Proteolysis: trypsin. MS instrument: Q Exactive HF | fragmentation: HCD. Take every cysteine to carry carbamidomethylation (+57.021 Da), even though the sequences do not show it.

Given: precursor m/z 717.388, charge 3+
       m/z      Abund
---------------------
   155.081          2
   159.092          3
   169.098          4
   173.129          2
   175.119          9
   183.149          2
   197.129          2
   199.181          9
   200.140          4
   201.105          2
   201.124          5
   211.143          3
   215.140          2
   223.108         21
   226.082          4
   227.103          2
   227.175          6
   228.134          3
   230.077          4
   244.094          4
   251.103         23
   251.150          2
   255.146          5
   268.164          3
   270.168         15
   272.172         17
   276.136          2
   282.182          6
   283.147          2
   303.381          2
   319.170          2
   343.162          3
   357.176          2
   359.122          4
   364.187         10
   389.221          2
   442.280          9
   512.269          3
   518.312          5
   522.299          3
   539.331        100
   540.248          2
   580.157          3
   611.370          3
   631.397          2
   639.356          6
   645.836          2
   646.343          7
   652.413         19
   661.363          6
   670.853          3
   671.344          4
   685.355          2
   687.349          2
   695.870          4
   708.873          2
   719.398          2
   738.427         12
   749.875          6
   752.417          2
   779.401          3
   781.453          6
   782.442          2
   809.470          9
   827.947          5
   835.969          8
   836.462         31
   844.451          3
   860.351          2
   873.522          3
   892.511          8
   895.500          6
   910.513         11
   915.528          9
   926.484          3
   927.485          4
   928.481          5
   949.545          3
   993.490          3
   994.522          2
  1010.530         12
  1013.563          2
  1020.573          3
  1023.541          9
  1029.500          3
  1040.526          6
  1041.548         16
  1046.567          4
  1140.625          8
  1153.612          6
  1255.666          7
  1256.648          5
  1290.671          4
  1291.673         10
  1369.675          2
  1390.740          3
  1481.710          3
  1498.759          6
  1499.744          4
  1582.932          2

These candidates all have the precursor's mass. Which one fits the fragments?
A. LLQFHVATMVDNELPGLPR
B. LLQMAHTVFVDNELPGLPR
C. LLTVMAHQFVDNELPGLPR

A
Matched fragment ions of the b and y series: 22 for A, 18 for B and 18 for C.

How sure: 0.99
Fragment assignments:
175.119  y1
272.172  y2
442.280  y4
539.331  y5
270.168  y5++
652.413  y6
781.453  y7
895.500  y8
1010.530  y9
671.344  y12++
227.175  b2
639.356  b5
738.427  b6
809.470  b7
910.513  b8
1041.548  b9
1140.625  b10
1255.666  b11
1369.675  b12
685.355  b12++
1498.759  b13
749.875  b13++
255.146  y2-NH3
522.299  y5-NH3
993.490  y9-NH3
892.511  b8-H2O
1023.541  b9-H2O
512.269  b9-H2O++
1481.710  b13-NH3
199.181  a2
611.370  a5
1013.563  a9
155.081  int(PG)
183.149  int(LP-CO)
211.143  int(LP)
226.082  int(NE-H2O)
230.077  int(DN)
244.094  int(NE)
268.164  int(LPG)
276.136  int(QF)
357.176  int(NEL)
359.122  int(DNE)
389.221  int(LQF)